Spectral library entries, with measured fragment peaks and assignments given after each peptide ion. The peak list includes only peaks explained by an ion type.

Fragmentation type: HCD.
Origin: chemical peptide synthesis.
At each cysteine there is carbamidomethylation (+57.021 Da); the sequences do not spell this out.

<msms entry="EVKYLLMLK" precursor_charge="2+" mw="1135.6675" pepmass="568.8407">
<moz>129.10 130.09 136.08 147.11 201.12 211.11 217.14 227.18 228.17 229.12 242.19 245.13 249.16 260.20 277.15 339.20 358.22 390.24 391.24 405.25 446.27 454.79 502.27 504.32 518.33 520.28 521.28 559.84 615.35 617.41 728.43 780.47 859.47 908.56</moz>
<relInt>100.0 23.3 4.3 36.5 38.3 3.1 6.0 6.7 2.7 2.3 4.6 7.3 5.2 26.0 15.1 4.9 9.7 21.4 22.1 3.3 5.1 6.6 12.7 15.9 8.1 3.3 7.6 6.7 10.8 16.6 8.3 25.2 2.4 10.4</relInt>
<annotation>"y1-H2O" "y1-NH3" "Imm-Y" "y1" "a2" "b2-H2O" "int(LM-CO)" "int(LL)" "int(VK)" "b2" "y2-H2O" "int(LM)" "int(YL-CO)" "y2" "int(YL)" "b3-H2O" "int(LLM)" "int(YLL)" "y3" "int(KYL)" "y7-NH3 2+" "y7 2+" "b4-H2O" "y4" "int(KYLL)" "b4" "int(YLLM)" "p-H2O 2+" "b5-H2O" "y5" "b6-H2O" "y6" "b7-H2O" "y7"</annotation>
</msms>
Est. probability: 0.99